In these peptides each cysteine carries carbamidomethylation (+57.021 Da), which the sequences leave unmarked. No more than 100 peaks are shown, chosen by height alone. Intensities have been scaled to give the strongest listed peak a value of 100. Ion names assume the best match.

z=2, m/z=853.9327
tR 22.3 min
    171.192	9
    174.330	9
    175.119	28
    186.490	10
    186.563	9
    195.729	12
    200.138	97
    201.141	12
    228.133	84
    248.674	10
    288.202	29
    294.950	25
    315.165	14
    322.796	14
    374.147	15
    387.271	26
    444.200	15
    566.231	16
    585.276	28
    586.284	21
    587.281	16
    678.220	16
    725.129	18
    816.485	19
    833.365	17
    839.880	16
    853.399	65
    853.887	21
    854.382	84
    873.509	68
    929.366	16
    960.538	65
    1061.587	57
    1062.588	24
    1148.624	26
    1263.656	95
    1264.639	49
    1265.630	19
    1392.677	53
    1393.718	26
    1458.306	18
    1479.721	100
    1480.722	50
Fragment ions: 175.119 [y1], 288.202 [y2], 387.271 [y3], 816.485 [y7], 873.509 [y8], 960.538 [y9], 1061.587 [y10], 1148.624 [y11], 1263.656 [y12], 1392.677 [y13], 1479.721 [y14], 228.133 [b2], 315.165 [b3], 444.200 [b4], 200.138 [a2], 201.141 [a2 M+1], 1062.588 [y10 M+1], 1480.722 [y14 M+1]
Top candidate: NLSEN[Deamidated]STSGSTQLVLR, probability 99%
Molecular formula: C69H119N21O29
Monoisotopic mass: 1705.8483 Da
Backbone bonds with an ion: 11 of 15
Order taken from the database: N1-L2, S10-L13

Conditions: Species of origin: Homo sapiens. Sample details: run type: fraction series; strain: Jurkat; material: cell lysate; extract: ubiquitinated peptides (COFRADIC enrichment); method: Q Exactive. Precursor fragmentation: HCD.